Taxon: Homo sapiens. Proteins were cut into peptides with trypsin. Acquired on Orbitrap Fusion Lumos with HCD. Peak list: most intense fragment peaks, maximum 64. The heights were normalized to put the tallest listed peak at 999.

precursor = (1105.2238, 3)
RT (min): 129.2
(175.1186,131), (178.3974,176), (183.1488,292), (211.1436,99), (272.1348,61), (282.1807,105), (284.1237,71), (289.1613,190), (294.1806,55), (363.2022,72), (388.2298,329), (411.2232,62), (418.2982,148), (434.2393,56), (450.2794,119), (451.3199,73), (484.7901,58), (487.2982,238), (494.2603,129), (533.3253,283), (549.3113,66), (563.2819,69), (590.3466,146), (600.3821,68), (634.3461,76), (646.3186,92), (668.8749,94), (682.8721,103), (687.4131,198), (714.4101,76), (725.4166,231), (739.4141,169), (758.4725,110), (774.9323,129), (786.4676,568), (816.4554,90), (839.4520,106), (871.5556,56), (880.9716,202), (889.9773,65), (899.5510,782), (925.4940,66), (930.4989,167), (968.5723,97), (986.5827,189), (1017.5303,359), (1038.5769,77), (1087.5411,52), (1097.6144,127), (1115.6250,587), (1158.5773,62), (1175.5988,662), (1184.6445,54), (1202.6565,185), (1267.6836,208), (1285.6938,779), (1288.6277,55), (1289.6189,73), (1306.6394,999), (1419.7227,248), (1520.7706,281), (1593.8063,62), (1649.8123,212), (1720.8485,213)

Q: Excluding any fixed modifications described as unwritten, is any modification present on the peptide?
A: Yes, the following: a TMTpro tag on the N-terminus and phosphorylation on T10.

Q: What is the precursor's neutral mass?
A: 3312.650 Da. Working: subtract the proton mass 1.00728 from the m/z, then multiply by 3.

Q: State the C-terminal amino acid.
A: R, that is, arginine.

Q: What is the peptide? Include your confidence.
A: {"(tmtpro)-IDGPVISEST(ph)PIAETIMASSNESLVVNR": "95%"}

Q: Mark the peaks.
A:
1306.6394	y(12)
899.5510	b(6)
1285.6938	b(10)-H3PO4
1175.5988	y(11)
1115.6250	b(8)
786.4676	b(5)
1017.5303	y(9)
388.2298	y(3)
183.1488	int(PI-CO)
533.3253	b(2)
1520.7706	y(14)
1419.7227	y(13)
487.2982	y(4)
1720.8485	y(16)
1649.8123	y(15)
289.1613	y(2)
986.5827	b(7)
1202.6565	b(9)
930.4989	y(8)
418.2982	b(1)
590.3466	b(3)
175.1186	y(1)
1097.6144	b(8)-H2O
758.4725	a(5)
282.1807	int(PIA)
211.1436	int(PI)
968.5723	b(7)-H2O
816.4554	y(7)
1289.6189	y(12)-NH3
600.3821	y(5)
1158.5773	y(11)-NH3
1593.8063	b(12)
411.2232	int(PIAE)
272.1348	y(2)-NH3
871.5556	a(6)
1288.6277	y(12)-H2O
1184.6445	b(9)-H2O
1087.5411	y(10)-NH3

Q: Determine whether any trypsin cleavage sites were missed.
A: There are none.

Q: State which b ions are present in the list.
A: b1, b2, b3, b5, b6, b7, b8, b9 and b12.

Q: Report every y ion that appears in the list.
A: y1, y2, y3, y4, y5, y7, y8, y9, y11, y12, y13, y14, y15 and y16.